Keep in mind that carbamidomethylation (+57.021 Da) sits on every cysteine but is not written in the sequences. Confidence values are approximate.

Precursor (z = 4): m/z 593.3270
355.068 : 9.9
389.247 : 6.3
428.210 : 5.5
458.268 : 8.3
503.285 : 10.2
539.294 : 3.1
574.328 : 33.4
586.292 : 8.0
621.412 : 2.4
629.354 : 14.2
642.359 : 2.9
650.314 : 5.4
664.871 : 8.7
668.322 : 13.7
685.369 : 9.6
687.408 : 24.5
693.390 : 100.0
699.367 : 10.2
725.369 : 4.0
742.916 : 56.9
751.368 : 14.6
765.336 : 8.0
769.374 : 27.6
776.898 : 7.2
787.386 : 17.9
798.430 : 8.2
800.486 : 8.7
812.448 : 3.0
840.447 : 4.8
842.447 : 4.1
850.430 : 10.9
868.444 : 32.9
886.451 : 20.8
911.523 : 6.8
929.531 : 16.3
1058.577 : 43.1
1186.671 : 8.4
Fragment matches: 503.285: y4 | 574.328: y5 | 687.408: y6 | 800.486: y7 | 929.531: y8 | 1058.577: y9 | 1186.671: y10 | 629.354: y11(2+) | 664.871: y12(2+) | 693.390: y13(2+) | 742.916: y14(2+) | 787.386: b7 | 886.451: b8 | 842.447: b16(2+) | 911.523: y8-H2O | 668.322: b6-H2O | 769.374: b7-H2O | 868.444: b8-H2O | 776.898: b15-H2O(2+)
Putative peptide: EGEIKETVVGAAKEEIIANLEK, probability 99%
Formula: C103H176N26O37 | Calculated monoisotopic mass: 2369.2690 Da | Mass error: +4.2 ppm | Explained intensity: 78% | Cleavages seen: 12 of 21 | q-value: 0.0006 | Protein's organism: Arabidopsis thaliana | Observed mass: 2369.279 Da

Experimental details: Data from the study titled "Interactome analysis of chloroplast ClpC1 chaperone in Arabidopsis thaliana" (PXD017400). The origin of the sample is Arabidopsis thaliana. Sample details: material: rosette leaf, StrepTactin affinity eluate. Digestion enzyme: trypsin. Acquisition instrument: Q Exactive.